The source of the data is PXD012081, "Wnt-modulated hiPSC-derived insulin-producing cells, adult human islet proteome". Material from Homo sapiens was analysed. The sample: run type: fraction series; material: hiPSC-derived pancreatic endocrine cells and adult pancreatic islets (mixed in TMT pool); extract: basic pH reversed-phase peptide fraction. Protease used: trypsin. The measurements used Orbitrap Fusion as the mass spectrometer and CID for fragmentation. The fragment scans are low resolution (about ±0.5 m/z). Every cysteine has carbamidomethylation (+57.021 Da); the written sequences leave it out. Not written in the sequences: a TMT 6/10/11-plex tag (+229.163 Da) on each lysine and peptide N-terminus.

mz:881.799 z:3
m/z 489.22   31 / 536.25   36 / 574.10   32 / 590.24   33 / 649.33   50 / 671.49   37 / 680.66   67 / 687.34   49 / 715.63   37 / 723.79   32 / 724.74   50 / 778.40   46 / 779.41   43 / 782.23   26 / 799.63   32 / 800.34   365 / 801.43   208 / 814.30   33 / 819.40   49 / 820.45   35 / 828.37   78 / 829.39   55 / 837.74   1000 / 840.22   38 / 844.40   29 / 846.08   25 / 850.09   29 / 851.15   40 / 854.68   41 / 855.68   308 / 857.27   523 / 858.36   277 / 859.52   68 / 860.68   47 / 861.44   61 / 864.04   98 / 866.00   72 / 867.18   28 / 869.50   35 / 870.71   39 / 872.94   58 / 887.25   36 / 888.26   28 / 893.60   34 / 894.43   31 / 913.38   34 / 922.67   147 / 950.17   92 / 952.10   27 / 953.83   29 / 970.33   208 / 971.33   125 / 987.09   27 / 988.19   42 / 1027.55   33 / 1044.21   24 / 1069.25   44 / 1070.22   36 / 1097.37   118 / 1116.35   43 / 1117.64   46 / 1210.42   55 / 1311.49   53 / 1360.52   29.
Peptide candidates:
1. SEQLLSTQGDASQVIGPLTEGQR | 0.99
Modifications: only the fixed ones | Chemical formula: C108[13C]4H188N31[15N]O41 | Intensity explained: 50% | Cleavages seen: 6 of 22 | Protein's organism: Homo sapiens | Observed mass: 2642.375 Da
Identified fragments: 489.22 = y4, 574.10 = b3, 687.34 = b4, 800.34 = y7 or b5, 837.74 = b14^2, 857.27 = y8, 858.36 = y8+i, 887.25 = b6, 922.67 = b16^2 or y18^2, 970.33 = y9, 971.33 = y9+i